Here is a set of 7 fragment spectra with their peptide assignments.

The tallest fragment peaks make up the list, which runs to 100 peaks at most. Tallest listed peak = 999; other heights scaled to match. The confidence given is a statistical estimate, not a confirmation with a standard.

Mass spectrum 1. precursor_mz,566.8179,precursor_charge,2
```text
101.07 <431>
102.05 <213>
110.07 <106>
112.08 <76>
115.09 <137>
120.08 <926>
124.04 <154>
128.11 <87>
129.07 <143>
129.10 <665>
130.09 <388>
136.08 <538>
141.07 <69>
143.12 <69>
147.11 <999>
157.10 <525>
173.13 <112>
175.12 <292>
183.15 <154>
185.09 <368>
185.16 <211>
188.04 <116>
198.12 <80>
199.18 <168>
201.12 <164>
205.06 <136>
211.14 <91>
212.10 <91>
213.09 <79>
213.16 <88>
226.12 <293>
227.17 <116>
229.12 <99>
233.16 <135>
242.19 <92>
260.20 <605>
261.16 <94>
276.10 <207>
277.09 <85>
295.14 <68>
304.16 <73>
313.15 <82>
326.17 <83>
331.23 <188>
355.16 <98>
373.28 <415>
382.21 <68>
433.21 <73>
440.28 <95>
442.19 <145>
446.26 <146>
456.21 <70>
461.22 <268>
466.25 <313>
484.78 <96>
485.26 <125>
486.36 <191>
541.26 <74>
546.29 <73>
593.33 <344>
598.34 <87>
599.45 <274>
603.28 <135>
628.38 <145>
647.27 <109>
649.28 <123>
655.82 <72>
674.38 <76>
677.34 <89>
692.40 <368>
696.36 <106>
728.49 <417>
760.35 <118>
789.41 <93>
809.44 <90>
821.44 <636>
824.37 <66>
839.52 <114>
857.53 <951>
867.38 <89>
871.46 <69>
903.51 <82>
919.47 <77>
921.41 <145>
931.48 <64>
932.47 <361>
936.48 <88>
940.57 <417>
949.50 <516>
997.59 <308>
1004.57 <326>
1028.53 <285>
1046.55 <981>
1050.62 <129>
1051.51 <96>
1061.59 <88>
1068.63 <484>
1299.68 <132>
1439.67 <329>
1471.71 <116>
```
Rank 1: AGM[Oxidation]EELIILK [almost certain]
Fragment matches:
y1: 147.11
y2: 260.20
y3: 373.28
y4: 486.36
y5: 599.45
y6: 728.49
y7: 857.53
y8: 1004.57
y9: 1061.59
b2: 129.07
b3: 276.10
b6: 647.27
b7: 760.35
y1-H2O: 129.10
y1-NH3: 130.09
y2-H2O: 242.19
y7-H2O: 839.52
y8-CH4SO: 940.57
y9-CH4SO: 997.59
b3-CH4SO: 212.10
b7-CH4SO: 696.36
b8-CH4SO: 809.44
a2: 101.07
int EELI: 485.26
immonium E: 102.05

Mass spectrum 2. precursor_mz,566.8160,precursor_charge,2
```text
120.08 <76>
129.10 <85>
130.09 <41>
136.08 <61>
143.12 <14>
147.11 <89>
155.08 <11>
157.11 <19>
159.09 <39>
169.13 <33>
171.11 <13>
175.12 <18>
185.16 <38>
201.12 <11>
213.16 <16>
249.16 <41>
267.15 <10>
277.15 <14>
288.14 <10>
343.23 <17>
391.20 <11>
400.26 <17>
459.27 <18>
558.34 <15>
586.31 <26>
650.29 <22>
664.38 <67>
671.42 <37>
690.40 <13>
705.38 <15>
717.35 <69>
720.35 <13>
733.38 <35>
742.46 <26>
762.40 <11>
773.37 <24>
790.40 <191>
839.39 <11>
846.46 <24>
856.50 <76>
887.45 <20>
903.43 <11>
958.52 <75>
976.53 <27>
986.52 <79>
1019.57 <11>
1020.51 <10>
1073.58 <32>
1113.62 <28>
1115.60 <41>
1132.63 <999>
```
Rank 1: RPFGQFGPVK [almost certain]
Fragment matches:
y1: 147.11
y3: 343.23
y4: 400.26
y9: 976.53
b5: 586.31
b6: 733.38
b7: 790.40
b8: 887.45
b9: 986.52
y1-H2O: 129.10
y1-NH3: 130.09
b7-NH3: 773.37
a6: 705.38
a7: 762.40
a9: 958.52
precursor: 1132.63
immonium F: 120.08

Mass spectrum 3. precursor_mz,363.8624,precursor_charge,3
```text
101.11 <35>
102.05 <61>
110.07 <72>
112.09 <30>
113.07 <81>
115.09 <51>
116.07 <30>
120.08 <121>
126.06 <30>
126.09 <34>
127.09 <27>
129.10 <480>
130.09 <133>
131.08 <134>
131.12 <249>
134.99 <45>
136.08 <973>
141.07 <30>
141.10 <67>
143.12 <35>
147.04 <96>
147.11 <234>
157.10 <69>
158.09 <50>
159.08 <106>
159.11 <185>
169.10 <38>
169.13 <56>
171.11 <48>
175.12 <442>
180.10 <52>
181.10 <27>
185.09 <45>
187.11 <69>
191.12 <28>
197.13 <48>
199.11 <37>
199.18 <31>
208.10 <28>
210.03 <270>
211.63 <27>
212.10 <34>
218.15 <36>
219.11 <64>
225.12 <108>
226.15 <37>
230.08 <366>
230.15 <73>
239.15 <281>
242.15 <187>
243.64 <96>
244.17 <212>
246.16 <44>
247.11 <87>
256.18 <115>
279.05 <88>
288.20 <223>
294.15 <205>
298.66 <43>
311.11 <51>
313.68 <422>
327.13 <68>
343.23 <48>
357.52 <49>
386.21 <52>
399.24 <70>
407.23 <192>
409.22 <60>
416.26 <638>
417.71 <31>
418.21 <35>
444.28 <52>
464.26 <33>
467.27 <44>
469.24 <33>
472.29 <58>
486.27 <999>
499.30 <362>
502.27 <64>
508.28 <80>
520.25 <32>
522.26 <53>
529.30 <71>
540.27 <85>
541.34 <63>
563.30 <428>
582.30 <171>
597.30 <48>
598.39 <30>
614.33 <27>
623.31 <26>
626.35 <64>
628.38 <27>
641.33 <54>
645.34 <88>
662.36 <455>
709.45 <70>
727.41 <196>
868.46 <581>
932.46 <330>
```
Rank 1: VRPNDTIM[Oxidation]K [highly likely]
Fragment matches:
y1: 147.11
y2: 294.15
y3: 407.23
y4: 508.28
y5: 623.31
y7²⁺: 417.71
b2: 256.18
b4: 467.27
b5: 582.30
y1-H2O: 129.10
y1-NH3: 130.09
y2-CH4SO: 230.15
y3-CH4SO: 343.23
y4-CH4SO: 444.28
b2-NH3: 239.15
b2-NH3²⁺: 120.08
immonium K: 101.11
immonium R-NH3: 112.09

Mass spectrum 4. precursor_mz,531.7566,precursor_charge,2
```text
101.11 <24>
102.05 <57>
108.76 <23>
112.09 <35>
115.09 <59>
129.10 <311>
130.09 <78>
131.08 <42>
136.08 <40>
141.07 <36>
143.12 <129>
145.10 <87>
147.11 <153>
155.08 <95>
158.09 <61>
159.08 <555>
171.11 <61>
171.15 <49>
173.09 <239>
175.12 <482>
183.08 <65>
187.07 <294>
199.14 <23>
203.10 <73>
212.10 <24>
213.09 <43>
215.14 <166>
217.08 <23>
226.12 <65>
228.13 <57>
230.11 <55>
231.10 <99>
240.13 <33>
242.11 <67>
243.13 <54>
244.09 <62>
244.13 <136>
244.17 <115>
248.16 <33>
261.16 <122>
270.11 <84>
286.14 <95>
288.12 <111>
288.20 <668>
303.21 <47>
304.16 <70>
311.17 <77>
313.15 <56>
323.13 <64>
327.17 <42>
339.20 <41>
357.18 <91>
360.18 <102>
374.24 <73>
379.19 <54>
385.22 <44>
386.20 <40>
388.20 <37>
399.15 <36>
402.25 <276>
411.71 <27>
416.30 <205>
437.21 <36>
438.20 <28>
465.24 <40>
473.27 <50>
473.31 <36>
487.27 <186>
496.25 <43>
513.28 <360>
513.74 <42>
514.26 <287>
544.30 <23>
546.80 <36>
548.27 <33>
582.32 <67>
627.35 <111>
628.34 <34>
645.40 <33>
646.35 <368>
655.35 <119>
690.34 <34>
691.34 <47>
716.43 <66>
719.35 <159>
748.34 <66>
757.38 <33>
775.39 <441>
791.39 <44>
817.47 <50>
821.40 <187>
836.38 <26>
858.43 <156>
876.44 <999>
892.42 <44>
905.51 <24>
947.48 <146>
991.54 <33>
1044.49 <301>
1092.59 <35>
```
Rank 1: DATEDDLRK [almost certain]
Fragment matches:
y1: 147.11
y2: 303.21
y3: 416.30
y5: 646.35
y6: 775.39
y6²⁺: 388.20
y7: 876.44
y8: 947.48
b2: 187.07
b3: 288.12
y1-H2O: 129.10
y1-NH3: 130.09
y5-H2O: 628.34
y6-H2O: 757.38
y6-H2O²⁺: 379.19
y7-H2O: 858.43
y8-H2O²⁺: 465.24
b3-H2O: 270.11
b4-H2O: 399.15
a2: 159.08
immonium K: 101.11
immonium E: 102.05
immonium R-NH3: 112.09

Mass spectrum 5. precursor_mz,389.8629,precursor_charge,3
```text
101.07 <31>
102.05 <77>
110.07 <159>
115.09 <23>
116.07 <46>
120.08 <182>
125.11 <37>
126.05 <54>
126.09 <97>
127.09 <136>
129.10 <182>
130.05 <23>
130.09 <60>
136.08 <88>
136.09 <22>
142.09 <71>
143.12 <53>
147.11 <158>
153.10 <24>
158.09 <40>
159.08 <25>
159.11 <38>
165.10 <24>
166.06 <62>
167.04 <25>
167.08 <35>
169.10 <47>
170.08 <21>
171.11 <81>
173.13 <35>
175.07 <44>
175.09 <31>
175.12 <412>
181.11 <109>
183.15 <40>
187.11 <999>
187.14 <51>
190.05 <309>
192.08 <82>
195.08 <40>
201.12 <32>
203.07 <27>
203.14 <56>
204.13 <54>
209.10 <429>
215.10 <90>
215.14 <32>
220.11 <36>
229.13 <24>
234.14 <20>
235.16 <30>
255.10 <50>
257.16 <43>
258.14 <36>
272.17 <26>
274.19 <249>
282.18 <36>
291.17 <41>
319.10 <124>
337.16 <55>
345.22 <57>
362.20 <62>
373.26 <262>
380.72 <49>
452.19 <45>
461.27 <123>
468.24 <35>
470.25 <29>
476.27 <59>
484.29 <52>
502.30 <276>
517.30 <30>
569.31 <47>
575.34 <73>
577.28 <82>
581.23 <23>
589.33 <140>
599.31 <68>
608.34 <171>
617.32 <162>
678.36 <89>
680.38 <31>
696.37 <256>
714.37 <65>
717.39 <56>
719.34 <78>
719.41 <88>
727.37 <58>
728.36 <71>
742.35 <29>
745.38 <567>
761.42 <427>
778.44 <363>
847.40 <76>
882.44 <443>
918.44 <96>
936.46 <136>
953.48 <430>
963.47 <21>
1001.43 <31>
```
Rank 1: DVAHQDEVVR [almost certain]
Fragment matches:
y1: 175.12
y2: 274.19
y3: 373.26
y4: 502.30
y5: 617.32
y6: 745.38
y7: 882.44
y8: 953.48
b2: 215.10
y1-NH3: 158.09
y2-NH3: 257.16
y4-H2O: 484.29
y5-H2O: 599.31
y6-H2O: 727.37
y6-NH3: 728.36
y8-NH3: 936.46
y8-H2O²⁺: 468.24
a2: 187.11
a3: 258.14
int VA-CO: 143.12
int VA: 171.11
int AH-CO: 181.11
int AH: 209.10
int AHQ: 337.16
int AHQD: 452.19
immonium Q: 101.07
immonium E: 102.05
immonium H: 110.07

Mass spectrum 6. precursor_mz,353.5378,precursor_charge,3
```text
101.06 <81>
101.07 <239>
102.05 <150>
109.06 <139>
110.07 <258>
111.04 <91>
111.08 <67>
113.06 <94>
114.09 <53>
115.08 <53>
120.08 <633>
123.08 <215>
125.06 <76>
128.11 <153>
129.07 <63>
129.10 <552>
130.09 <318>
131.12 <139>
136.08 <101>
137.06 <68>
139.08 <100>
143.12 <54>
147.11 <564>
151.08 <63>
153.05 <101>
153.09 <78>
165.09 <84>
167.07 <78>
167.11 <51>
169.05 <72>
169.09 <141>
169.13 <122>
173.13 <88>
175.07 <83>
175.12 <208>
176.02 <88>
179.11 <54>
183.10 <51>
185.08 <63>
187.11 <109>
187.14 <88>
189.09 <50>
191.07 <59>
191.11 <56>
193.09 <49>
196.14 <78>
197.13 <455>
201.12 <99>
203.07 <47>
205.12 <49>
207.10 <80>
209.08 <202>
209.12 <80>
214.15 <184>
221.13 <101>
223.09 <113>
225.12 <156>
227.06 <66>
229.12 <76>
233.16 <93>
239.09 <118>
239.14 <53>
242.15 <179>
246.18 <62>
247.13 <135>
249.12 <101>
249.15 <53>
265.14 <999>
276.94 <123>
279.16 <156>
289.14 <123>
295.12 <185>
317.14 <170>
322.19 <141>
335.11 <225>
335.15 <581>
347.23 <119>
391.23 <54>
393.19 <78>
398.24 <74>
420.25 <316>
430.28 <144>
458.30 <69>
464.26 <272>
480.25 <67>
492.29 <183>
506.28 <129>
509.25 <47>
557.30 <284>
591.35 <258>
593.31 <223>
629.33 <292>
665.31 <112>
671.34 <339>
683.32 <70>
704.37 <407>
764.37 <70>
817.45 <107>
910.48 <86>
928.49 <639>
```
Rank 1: IQIFHSSVK [almost certain]
Fragment matches:
y1: 147.11
y2: 246.18
y4: 420.25
y5: 557.30
y5²⁺: 279.16
y6: 704.37
y7: 817.45
b2: 242.15
y1-H2O: 129.10
y1-NH3: 130.09
y8-NH3: 928.49
y8-H2O²⁺: 464.26
b2-NH3: 225.12
a2: 214.15
immonium Q: 101.07
immonium H: 110.07
immonium F: 120.08

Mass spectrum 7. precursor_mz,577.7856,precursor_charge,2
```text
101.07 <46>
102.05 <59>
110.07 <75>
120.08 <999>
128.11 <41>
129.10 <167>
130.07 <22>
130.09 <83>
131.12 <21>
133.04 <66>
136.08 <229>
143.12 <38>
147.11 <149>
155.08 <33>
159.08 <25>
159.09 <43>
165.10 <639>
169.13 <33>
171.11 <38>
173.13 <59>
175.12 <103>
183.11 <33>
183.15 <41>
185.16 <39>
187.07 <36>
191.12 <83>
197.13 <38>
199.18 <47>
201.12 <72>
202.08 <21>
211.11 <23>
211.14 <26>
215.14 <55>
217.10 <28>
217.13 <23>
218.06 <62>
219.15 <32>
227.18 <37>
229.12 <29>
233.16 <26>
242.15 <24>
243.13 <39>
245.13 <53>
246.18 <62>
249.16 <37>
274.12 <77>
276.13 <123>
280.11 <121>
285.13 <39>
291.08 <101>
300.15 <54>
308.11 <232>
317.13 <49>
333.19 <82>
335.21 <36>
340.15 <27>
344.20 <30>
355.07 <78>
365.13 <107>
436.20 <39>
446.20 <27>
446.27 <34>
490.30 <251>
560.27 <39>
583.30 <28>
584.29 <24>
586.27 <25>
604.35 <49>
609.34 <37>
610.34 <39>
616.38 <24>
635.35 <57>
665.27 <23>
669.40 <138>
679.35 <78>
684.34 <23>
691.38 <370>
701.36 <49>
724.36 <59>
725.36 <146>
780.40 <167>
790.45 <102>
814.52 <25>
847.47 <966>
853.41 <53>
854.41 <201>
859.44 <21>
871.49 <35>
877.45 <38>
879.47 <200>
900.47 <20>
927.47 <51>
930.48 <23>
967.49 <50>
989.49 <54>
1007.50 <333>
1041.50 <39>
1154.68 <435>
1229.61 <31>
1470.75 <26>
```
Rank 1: FC[Carbamidomethyl]GVSNPFVK [almost certain]
Fragment matches:
y1: 147.11
y2: 246.18
y4: 490.30
y5: 604.35
y6: 691.38
y7: 790.45
y8: 847.47
y9: 1007.50
b2: 308.11
b3: 365.13
b6: 665.27
y1-H2O: 129.10
y1-NH3: 130.09
y9-H2O: 989.49
a2: 280.11
int SN: 202.08
int PF-CO: 217.13
int C[Carbamidomethyl]G: 218.06
int PF: 245.13
int C[Carbamidomethyl]GV: 317.13
int PFV: 344.20
int SNPF: 446.20
immonium F: 120.08
immonium C(cam): 133.04

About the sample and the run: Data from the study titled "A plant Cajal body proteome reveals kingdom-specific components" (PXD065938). Sample origin: Nicotiana benthamiana. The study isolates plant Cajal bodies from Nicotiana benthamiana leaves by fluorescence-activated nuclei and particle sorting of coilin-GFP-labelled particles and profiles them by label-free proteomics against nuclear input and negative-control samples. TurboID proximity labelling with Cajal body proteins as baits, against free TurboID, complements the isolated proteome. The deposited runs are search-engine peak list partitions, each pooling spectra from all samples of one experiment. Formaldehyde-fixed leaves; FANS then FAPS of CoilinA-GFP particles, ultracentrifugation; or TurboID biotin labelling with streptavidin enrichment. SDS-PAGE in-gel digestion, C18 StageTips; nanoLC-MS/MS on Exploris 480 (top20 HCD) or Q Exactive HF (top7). Digestion of the proteins employed trypsin. Processing: isotope clusters collapsed and converted to charge 1; other peaks left as measured.